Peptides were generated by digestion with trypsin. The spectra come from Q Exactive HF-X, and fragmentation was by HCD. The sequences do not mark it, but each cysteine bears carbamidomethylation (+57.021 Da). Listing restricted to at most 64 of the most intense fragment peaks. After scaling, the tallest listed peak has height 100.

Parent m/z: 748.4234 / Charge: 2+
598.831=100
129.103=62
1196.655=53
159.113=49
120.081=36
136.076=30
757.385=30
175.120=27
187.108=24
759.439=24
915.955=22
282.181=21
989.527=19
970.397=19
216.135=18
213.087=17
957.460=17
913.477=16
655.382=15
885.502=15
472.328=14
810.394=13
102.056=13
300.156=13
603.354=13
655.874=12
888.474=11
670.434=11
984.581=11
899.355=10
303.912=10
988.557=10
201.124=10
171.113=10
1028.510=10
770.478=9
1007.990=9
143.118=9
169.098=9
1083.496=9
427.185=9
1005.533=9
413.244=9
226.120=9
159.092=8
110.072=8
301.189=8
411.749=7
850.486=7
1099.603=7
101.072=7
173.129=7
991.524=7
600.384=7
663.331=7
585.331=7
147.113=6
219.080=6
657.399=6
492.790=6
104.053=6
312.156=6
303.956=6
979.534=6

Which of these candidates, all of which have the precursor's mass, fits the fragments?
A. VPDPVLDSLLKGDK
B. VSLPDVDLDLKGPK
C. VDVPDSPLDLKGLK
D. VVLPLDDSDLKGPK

(B)

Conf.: near certain
Peak labels: 598.831 is y11²⁺ | 129.103 is y1-H2O | 1196.655 is y11 | 159.113 is a2 | 187.108 is b2 | 282.181 is b3-H2O | 655.382 is y12²⁺ | 885.502 is y8 | 984.581 is y9 | 770.478 is y7 | 169.098 is b2-H2O | 427.185 is int(PDVD) | 301.189 is y3 | 1099.603 is y10 | 147.113 is y1 | 657.399 is y6 | 492.790 is y9²⁺ | 312.156 is int(PDV)